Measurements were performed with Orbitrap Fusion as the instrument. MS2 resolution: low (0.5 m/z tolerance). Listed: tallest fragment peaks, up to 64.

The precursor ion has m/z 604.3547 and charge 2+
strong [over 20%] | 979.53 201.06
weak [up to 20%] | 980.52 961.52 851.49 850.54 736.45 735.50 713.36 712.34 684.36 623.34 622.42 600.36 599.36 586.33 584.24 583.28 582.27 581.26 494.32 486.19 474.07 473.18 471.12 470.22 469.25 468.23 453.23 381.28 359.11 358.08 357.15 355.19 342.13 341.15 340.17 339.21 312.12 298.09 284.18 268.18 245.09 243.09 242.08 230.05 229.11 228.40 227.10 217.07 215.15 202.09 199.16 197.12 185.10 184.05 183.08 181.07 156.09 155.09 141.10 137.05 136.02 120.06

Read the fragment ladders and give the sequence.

Precursor neutral mass is 1206.695 Da (m/z 604.3547, charge state 2+).

y series, read from the C-terminus, starting from water plus a proton (19.018):
y 155.09: +136.07 = an unassigned stretch
y 268.18: +113.09 = L/I
y 381.28: +113.10 = L/I
y 494.32: +113.04 = L/I
y 622.42: +128.10 = K/Q
y 735.50: +113.08 = L/I
y 850.54: +115.04 = D
y 979.53: +128.99 = E
From the final y ion to the full peptide (MH+): 228.17 = tentatively D + L/I, or E + V, or M + P, or N + N, order unknown

Stepping through the b ions from the N-terminus, beginning from a proton (1.007):
b2 229.11: +228.10 = tentatively D + L/I, or E + V, or M + P, or N + N, order unknown
b4 473.18: +244.07 = tentatively D + E, or F + P, or L/I + M, or M(+15.99) + P, order unknown
b5 586.33: +113.15 = L/I

Reading, N- to C-terminus: <228.10>EDL(K/Q)LLL<136.07> (unresolved stretches are given as masses). L is written for L/I.

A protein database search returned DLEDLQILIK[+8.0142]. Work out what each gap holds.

228.10 Da is DL, whose residues add up to 228.111.
136.07 Da is K[+8.0142], whose residues add up to 136.109.
Calculated mass 1206.695 Da; observed 1206.695 Da.

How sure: firm, 99%
Assignments:
155.09 y1
201.06 a2
229.11 b2
268.18 y2
340.17 b3-H2O
381.28 y3
473.18 b4
494.32 y4
586.33 b5
622.42 y5
623.34 y5 isotope
735.50 y6
736.45 y6 isotope
850.54 y7
851.49 y7 isotope
961.52 y8-H2O
979.53 y8
980.52 y8 isotope